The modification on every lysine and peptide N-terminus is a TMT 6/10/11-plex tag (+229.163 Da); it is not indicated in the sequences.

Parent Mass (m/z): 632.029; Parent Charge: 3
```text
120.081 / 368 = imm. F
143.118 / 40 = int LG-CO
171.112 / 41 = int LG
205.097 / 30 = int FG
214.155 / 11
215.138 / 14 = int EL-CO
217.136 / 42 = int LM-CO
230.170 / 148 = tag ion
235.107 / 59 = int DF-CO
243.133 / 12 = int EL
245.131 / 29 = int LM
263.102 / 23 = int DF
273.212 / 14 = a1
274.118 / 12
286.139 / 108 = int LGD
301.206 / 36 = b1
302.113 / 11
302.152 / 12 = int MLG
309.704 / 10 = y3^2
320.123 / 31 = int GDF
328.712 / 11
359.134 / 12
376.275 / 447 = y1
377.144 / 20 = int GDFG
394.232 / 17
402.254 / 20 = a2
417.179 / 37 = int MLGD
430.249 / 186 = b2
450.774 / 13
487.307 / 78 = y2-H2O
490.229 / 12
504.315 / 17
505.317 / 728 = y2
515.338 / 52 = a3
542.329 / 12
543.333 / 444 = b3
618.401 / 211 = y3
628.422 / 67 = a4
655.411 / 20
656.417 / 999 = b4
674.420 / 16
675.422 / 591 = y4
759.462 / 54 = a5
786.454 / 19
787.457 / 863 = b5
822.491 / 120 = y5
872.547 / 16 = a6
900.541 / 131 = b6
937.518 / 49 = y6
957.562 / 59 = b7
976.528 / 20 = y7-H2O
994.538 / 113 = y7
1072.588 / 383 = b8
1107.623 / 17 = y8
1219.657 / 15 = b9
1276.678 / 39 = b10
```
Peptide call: AELLMLGDFGLEK (near certain, 99%)
Molecular formula: C81[13C]8H146N16[15N]2O24S; Monoisotopic mass: 1893.0687 Da; Share of listed intensity explained: 97%; Protein's organism: Drosophila melanogaster; Neutral mass: 1893.065 Da

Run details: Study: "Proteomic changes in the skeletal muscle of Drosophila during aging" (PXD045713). Sample origin: Drosophila melanogaster. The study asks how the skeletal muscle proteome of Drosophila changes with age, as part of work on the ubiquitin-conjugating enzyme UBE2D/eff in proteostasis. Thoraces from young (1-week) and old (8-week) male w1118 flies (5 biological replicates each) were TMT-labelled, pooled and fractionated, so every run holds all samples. The sample: run type: fraction series; strain: w1118; material: thorax (skeletal muscle), male; mixed conditions: age 1 week and 8 weeks; fraction: 2. Proteins were proteolysed with trypsin. Instrument and fragmentation method: Orbitrap Fusion, HCD.